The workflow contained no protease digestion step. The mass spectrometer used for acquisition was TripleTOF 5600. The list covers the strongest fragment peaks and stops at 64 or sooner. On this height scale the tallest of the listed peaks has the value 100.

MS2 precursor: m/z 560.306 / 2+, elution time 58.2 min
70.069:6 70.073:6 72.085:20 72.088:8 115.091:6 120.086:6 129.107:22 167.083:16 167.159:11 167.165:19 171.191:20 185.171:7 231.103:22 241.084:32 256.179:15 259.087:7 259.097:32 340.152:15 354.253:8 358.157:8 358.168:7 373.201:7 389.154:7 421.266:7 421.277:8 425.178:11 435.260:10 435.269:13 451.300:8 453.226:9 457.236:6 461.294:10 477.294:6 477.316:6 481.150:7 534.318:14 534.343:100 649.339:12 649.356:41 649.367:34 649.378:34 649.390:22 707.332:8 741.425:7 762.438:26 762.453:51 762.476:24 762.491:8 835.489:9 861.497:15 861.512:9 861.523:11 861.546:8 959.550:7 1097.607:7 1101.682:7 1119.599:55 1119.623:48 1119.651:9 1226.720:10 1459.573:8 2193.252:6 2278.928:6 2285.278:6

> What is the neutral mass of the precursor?
1118.597 Da, which is the difference m/z − 1.00728 multiplied by 2.

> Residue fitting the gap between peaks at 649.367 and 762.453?
The separation is 113.086, consistent with leucine or isoleucine (L/I) at residue mass 113.084.

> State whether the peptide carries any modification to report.
None.

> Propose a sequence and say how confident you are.
EEVLDVRFL - 0.99

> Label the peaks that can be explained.
y(4) 534.34; y(6) 762.45; y(5) 649.37; b(2)-H2O 241.08; b(2) 259.10; b(3)-H2O 340.15; y(3) 435.27; y(7) 861.52; b(4)-H2O 453.23; b(3) 358.16

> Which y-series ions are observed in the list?
y3, y4, y5, y6 and y7.

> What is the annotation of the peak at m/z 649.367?
The signal at m/z 649.367 is annotated y(5): the last 5 residues (DVRFL), charge 1+.

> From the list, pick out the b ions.
b2 and b3.